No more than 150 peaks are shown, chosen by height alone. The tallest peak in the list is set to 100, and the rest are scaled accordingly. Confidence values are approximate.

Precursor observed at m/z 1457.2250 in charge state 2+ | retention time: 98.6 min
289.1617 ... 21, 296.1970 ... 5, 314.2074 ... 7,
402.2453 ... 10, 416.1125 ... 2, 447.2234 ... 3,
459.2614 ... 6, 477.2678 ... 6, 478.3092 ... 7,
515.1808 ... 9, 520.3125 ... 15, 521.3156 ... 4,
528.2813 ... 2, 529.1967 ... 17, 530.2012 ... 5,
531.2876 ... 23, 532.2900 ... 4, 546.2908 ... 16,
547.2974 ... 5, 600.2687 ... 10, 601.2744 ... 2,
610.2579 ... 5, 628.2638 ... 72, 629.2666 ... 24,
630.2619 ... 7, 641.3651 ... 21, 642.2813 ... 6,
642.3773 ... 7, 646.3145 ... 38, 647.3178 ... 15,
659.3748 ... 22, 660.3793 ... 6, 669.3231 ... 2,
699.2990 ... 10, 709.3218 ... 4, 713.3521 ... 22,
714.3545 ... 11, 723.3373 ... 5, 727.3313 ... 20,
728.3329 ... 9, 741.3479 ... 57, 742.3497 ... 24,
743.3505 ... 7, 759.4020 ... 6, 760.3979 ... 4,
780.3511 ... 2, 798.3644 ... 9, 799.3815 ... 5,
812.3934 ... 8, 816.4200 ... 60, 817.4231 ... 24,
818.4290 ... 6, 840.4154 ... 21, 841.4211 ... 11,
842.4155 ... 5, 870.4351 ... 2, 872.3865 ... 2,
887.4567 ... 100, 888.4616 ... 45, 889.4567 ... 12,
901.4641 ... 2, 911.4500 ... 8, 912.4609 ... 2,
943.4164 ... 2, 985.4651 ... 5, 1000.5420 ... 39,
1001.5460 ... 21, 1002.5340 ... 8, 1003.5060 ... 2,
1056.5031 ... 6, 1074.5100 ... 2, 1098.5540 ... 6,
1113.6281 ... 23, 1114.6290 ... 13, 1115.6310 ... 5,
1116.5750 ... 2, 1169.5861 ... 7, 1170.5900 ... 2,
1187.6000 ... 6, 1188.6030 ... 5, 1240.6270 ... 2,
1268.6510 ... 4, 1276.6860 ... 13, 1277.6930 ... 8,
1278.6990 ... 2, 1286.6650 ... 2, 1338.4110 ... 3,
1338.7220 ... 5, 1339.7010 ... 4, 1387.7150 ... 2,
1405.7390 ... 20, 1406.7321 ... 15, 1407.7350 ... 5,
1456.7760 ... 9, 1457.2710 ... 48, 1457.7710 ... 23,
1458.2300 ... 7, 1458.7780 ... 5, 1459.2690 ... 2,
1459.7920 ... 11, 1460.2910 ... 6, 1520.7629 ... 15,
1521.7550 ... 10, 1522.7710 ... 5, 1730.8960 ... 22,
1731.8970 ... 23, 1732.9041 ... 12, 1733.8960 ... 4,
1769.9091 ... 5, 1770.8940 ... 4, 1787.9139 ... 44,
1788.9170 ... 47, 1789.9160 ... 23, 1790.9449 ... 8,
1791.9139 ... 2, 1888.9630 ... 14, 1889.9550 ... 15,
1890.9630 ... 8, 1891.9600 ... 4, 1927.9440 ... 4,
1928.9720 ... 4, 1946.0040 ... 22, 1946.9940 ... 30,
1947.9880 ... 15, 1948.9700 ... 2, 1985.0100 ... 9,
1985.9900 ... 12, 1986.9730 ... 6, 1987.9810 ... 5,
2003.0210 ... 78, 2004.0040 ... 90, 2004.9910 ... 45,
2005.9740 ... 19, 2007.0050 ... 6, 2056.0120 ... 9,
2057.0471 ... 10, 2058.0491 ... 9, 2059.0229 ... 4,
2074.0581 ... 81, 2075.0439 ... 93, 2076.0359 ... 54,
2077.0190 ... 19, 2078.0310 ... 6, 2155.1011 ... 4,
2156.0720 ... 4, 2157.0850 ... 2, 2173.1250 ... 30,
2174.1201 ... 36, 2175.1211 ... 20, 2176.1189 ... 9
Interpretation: IVTYC(+47.98)LVAGGTGPLDEYLIAGIDEINR
How sure: probable
Other contenders: n/a
PTMs: trioxidation on C5 | Molecular formula: C128H205N31O44S | Calculated mass: 2912.4477 Da | Intensity explained: 72% | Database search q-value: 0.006 | Neutral mass: 2912.435 Da
Fragment matches: 887.4567 (y8+) | 2075.0439 (y20+ iso1) | 2074.0581 (y20+) | 2003.0210 (y19+) | 628.2638 (b5+) | 816.4200 (y7+) | 741.3479 (b6+) | 2076.0359 (y20+ iso2) | 1788.9170 (y16+ iso1) | 888.4616 (y8+ iso1) | 1787.9139 (y16+) | 1000.5420 (y9+) | 646.3145 (y5+) | 2174.1201 (y21+ iso1) | 1946.9940 (y18+ iso1) | 2173.1250 (y21+) | 629.2666 (b5+ iso1) | 817.4231 (y7+ iso1) | 742.3497 (b6+ iso1) | 1113.6281 (y10+) | 1731.8970 (y15+ iso1) | 531.2876 (y4+) | 1789.9160 (y16+ iso2) | 713.3521 (a6+) | 1730.8960 (y15+) | 1946.0040 (y18+) | 840.4154 (b7+) | 289.1617 (y2+) | 1001.5460 (y9+ iso1) | 2175.1211 (y21+ iso2) | 1405.7390 (y12+) | 529.1967 (int. TYC(+47.98)L) | 1889.9550 (y17+ iso1) | 1947.9880 (y18+ iso2) | 647.3178 (y5+ iso1) | 1520.7629 (y13+) | 1406.7321 (y12+ iso1) | 1888.9630 (y17+) | 1276.6860 (y11+) | 1114.6290 (y10+ iso1) | 1732.9041 (y15+ iso2) | 1985.9900 (y19-NH3+) | 714.3545 (a6+ iso1) | 841.4211 (b7+ iso1) | 402.2453 (y3+) | 1521.7550 (y13+ iso1) | 600.2687 (a5+) | 515.1808 (int. VTYC(+47.98)) | 2176.1189 (y21+ iso3) | 2056.0120 (y20-H2O+) | 1985.0100 (y19-H2O+) | 1890.9630 (y17+ iso2) | 1277.6930 (y11+ iso1) | 911.4500 (b8+) | 743.3505 (b6+ iso2) | 314.2074 (b3+) | 818.4290 (y7+ iso2) | 477.2678 (b4+) | 759.4020 (y6+) | 459.2614 (b4-H2O+) | 296.1970 (b3-H2O+) | 530.2012 (int. TYC(+47.98)L iso1) | 723.3373 (b6-H2O+) | 1522.7710 (y13+ iso2) | 1407.7350 (y12+ iso2) | 1769.9091 (y16-H2O+) | 610.2579 (b5-H2O+) | 1115.6310 (y10+ iso2) | 1928.9720 (y18-NH3+) | 2156.0720 (y21-NH3+) | 1891.9600 (y17+ iso3) | 1733.8960 (y15+ iso3) | 532.2900 (y4+ iso1) | 1278.6990 (y11+ iso2) | 1387.7150 (y12-H2O+) | 601.2744 (a5+ iso1) | 912.4609 (b8+ iso1) | 416.1125 (int. TYC(+47.98)) | 870.4351 (y8-NH3+) | 2157.0850 (y21-NH3+ iso1)

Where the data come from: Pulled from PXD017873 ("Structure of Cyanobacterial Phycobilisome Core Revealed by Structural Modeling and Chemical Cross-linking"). Sample source (organism): Synechocystis sp. PCC 6803 substr. GT-S. Recorded for this sample: treatment: BS3 chemical cross-linking. Digestion: trypsin. Instrument of acquisition: Q Exactive HF.